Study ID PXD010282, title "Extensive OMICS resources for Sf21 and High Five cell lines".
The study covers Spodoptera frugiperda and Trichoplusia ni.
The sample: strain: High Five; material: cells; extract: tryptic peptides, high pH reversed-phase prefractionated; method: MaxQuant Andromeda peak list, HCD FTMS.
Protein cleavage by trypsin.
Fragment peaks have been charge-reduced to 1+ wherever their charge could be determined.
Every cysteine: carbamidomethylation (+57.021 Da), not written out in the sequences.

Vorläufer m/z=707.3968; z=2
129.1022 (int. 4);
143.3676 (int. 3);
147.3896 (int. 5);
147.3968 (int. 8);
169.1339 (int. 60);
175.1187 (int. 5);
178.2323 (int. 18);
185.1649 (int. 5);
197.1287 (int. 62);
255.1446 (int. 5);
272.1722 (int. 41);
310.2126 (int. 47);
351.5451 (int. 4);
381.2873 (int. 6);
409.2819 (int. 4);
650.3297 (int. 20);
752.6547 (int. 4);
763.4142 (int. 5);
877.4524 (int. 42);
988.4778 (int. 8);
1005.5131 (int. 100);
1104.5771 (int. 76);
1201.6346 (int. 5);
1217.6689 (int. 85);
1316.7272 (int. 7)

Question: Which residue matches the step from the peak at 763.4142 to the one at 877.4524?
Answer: Between the peaks lies a gap of 114.0382, matching asparagine (N), for which the residue mass is 114.0429.

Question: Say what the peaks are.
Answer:
mz,ion
175.1187,y1
272.1722,y2
650.3297,y5
763.4142,y6
877.4524,y7
1005.5131,y8
1104.5771,y9
1217.6689,y10
1316.7272,y11
197.1287,b2
310.2126,b3
409.2819,b4
255.1446,y2-NH3
988.4778,y8-NH3
169.1339,a2
381.2873,a4

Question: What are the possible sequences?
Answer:
- PVLVQNINTYPR (confidence 99%)

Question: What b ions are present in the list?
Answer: b2, b3 and b4.

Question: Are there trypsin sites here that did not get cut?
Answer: No missed cleavages.

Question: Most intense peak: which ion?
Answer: The annotation at m/z 1005.5131 is y8, which stands for the last 8 residues (QNINTYPR), charge 1+.